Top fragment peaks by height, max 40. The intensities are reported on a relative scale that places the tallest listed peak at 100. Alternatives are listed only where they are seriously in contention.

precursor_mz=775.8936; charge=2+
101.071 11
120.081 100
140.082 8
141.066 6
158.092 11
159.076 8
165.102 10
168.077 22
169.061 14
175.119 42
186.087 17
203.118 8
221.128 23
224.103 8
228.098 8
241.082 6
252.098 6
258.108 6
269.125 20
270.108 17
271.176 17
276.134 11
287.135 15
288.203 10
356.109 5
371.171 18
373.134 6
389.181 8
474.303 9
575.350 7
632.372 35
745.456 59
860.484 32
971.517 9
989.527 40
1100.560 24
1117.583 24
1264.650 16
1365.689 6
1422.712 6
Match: QGTFQEDLGTSVLR
Certainty: 0.99
Mods: none; Formula: C66H107N19O24; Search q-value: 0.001; Neutral mass: 1549.773 Da; Order not shown by the fragments: S11-V12
Fragment annotation:
m/z 120.081: imm(F)
m/z 745.456: y7
m/z 175.119: y1
m/z 989.527: y9
m/z 632.372: y6
m/z 860.484: y8
m/z 1117.583: y10
m/z 1100.560: y10-NH3
m/z 168.077: b2-H2O
m/z 269.125: b3-H2O
m/z 271.176: y2-NH3
m/z 270.108: b3-NH3
m/z 186.087: b2
m/z 1264.650: y11
m/z 287.135: b3
m/z 169.061: b2-NH3
m/z 158.092: a2
m/z 276.134: int(FQ)
m/z 101.071: a1
m/z 288.203: y2
m/z 971.517: y9-H2O
m/z 474.303: y4
m/z 159.076: int(GT)
m/z 575.350: y5
m/z 1422.712: y13
m/z 258.108: int(QE)
m/z 141.066: int(GT-H2O)
m/z 1365.689: y12
m/z 373.134: int(QED)

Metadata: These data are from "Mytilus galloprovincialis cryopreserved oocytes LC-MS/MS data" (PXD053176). Sample species: Mytilus galloprovincialis. Recorded for this sample: material: oocytes; multiplexed conditions: seawater control, DMSO 1.5 M, ethylene glycol 1.5 M, each cryoprotectant with flash freezing or monitored slow freezing; fraction: 1. The digest was prepared with trypsin. Data acquired on LTQ Orbitrap Elite.